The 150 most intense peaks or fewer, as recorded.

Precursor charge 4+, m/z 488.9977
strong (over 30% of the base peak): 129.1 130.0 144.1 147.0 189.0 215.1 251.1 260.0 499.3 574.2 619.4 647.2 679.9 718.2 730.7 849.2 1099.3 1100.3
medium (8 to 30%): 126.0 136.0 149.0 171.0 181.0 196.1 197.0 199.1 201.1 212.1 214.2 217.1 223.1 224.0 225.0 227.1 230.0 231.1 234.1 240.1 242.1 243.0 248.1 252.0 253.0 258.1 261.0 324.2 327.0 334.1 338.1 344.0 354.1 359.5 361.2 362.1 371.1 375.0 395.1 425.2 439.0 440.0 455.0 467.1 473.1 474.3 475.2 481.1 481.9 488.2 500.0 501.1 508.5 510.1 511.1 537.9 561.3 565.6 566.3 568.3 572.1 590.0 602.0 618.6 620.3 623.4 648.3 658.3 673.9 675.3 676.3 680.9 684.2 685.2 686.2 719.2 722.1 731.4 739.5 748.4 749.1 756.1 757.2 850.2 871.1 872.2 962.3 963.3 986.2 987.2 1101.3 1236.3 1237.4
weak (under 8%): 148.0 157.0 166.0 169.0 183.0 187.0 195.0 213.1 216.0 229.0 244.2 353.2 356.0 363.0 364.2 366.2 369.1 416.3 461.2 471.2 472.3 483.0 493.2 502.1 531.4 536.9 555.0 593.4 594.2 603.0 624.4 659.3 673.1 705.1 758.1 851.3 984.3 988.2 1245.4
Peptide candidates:
1. DTQLHLDDAIRGQDDLK, probability 0.99
Mods: none; Monoisotopic mass: 1951.9599 Da; Error: +0.9 ppm; Share of listed intensity explained: 22%; Bonds covered: 9 of 16; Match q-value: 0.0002; Source protein: Myosin-4 (MYH4, Q9Y623); Taxon: Homo sapiens; Stretches of unproven order: D1-T2, Q3-L4, A9-R11, G12-D14
Fragment matches:
y1: 147.0
y2: 260.0
y3: 375.0
y6: 675.3
y9 2+: 508.5
y11: 1245.4
y11 2+: 623.4
y12 2+: 679.9
y13 2+: 748.4
b2: 217.1
y1-H2O: 129.1
y2-H2O: 242.1
b3-H2O: 327.0
a2: 189.0
y8 2+ or y4-NH3: 473.1
y13 3+ or y9-H2O 2+: 499.3
y6 M+1: 676.3

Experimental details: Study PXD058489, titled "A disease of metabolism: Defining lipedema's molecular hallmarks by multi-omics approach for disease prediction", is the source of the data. The sample under study is from Homo sapiens. Recorded for this sample: run type: fraction series; material: subcutaneous adipose tissue; fraction: gel slice 1. The digest was prepared with trypsin. Acquisition was done on Orbitrap Fusion Lumos. Fragment masses are of low resolution, good to about 0.5 m/z.